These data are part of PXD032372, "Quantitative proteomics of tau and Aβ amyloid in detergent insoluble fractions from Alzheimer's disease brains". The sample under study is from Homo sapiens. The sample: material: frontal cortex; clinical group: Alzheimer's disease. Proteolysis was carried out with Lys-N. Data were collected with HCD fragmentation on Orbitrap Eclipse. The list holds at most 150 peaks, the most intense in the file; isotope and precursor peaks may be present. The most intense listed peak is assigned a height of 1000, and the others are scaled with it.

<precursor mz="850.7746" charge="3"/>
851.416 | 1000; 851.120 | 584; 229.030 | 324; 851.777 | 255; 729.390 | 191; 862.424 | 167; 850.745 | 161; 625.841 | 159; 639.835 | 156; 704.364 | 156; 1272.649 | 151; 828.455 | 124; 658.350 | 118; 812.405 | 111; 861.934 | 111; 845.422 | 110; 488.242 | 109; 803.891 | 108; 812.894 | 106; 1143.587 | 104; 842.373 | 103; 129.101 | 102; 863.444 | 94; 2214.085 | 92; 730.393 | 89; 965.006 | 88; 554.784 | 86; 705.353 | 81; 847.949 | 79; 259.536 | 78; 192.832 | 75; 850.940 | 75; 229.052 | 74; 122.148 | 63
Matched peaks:
y4 488.242
y6 658.350
y7 729.390
y8 828.455
y11 1143.587
y12 1272.649
b9++ 554.784
b11++ 639.835
b12++ 704.364
b14++ 812.405
b15++ 861.934
b14-NH3++ 803.891
y7 13C 730.393
Sequence: KILRGQDHC(cam)GIESEVVAGIPRTD
How sure: fairly confident
Mods: carbamidomethylation on C9
Calculated mass: 2549.3020 Da
Precursor mass error: -0.0 ppm
Matched intensity: 29%
Cleavages seen: 8 of 22
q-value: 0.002
Observed mass: 2549.302 Da
Cleavage: one end was not made by the enzyme